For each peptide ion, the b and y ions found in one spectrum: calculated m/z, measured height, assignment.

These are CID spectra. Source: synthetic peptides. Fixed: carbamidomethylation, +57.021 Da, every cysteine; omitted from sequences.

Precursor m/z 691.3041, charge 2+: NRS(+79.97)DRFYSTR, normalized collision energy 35
{271.151, 50} [b2]  {472.733, 70} [y7 2+]  {510.208, 20} [b7 2+]  {526.262, 10} [y4]  {553.177, 50} [b4]  {556.232, 10} [y8 2+]  {604.248, 10} [b9 2+]  {634.283, 999} [y9 2+]
{673.330, 150} [y5]  {829.432, 100} [y6]  {944.458, 20} [y7]

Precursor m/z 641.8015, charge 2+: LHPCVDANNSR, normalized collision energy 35
{251.150, 330} [b2]  {516.730, 330} [y9 2+]  {561.274, 50} [y5]  {585.259, 50} [y10 2+]  {607.302, 10} [b5]  {676.301, 20} [y6]  {722.329, 30} [b6]  {775.369, 20} [y7]
{935.400, 10} [y8]  {1032.453, 999} [y9]

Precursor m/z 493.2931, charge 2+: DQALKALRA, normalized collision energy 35
{244.093, 482} [b2]  {246.156, 54} [y2]  {279.690, 71} [y5 2+]  {315.130, 589} [b3]  {336.232, 54} [y6 2+]  {359.240, 196} [y3]  {371.750, 375} [y7 2+]  {428.214, 143} [b4]
{430.277, 749} [y4]  {435.780, 999} [y8 2+]  {448.769, 250} [b8 2+]  {556.309, 36} [b5]  {558.372, 820} [y5]  {627.346, 71} [b6]  {671.456, 571} [y6]  {740.430, 36} [b7]
{742.493, 553} [y7]